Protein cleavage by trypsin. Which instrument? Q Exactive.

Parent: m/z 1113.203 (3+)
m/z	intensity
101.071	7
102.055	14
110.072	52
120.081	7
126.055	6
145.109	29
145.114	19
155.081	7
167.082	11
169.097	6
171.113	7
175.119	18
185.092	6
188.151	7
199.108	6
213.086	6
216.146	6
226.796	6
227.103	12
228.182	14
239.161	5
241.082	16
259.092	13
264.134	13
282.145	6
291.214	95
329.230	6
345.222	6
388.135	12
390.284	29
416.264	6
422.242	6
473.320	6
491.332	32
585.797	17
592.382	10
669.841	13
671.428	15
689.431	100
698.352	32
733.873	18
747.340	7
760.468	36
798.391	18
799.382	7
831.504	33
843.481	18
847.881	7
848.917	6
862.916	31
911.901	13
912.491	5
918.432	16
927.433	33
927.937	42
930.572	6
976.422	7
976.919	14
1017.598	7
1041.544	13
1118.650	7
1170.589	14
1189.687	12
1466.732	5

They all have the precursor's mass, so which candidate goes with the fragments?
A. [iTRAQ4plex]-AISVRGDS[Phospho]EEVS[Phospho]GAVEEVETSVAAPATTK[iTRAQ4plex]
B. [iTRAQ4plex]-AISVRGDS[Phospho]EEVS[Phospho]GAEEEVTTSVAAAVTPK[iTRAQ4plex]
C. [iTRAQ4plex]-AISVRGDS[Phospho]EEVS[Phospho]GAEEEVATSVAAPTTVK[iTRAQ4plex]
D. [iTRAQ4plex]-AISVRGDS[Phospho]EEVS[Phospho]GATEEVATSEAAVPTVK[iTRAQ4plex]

The answer is C, [iTRAQ4plex]-AISVRGDS[Phospho]EEVS[Phospho]GAEEEVATSVAAPTTVK[iTRAQ4plex]. Matched b and y fragment ions: 7 for A, 8 for B, 18 for C and 9 for D.

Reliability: highly likely
Explained peaks: y1+ at 291.214; y2+ at 390.284; y3+ at 491.332; y4+ at 592.382; y5+ at 689.431; y5++ at 345.222; y6+ at 760.468; y7+ at 831.504; y8+ at 930.572; y9+ at 1017.598; y10+ at 1118.650; y11+ at 1189.687; b1+ at 216.146; b2+ at 329.230; b3+ at 416.264; b5+ at 671.428; b7+ at 843.481; b7++ at 422.242; y3-H2O+ at 473.320; b8-H3PO4+ at 912.491; b9-H3PO4+ at 1041.544; b10-H3PO4+ at 1170.589; b10-H3PO4++ at 585.797; b13-H3PO4++ at 747.340; b16-H3PO4++ at 911.901; b17-H3PO4++ at 976.422; a1+ at 188.151; int(AP) at 169.097; int(VA) at 171.113; int(PT) at 199.108; int(EE-H2O) at 241.082; int(EE) at 259.092; int(EEE) at 388.135; immonium E at 102.055; whole tag at 145.109; b17-H3PO4++ M+1 at 976.919